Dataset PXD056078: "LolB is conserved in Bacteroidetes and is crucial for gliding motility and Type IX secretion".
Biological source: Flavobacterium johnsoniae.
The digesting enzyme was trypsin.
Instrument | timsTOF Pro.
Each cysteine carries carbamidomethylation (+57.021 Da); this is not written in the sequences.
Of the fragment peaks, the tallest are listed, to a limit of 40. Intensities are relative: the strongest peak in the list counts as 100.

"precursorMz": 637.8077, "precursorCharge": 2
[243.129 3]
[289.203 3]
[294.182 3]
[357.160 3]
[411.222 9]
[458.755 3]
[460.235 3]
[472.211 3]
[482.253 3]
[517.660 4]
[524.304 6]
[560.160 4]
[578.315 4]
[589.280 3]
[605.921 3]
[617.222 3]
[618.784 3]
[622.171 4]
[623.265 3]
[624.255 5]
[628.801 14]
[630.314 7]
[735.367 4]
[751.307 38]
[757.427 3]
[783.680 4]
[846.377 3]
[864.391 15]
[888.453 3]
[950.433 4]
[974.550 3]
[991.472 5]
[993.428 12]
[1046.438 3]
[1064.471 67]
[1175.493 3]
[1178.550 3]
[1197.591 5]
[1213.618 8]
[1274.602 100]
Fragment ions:
751.31 y6
864.39 y7
993.43 y8
1064.47 y9
589.28 y10²⁺
411.22 b4
524.30 b5
846.38 y7-H2O
1046.44 y9-H2O
628.80 precursor-H2O²⁺
1274.60 precursor
Assignment: PIAEIESNMDR
Confidence: 0.99
Alternative assignments: none close
Molecular formula: C52H87N15O20S
Error: +2.8 ppm
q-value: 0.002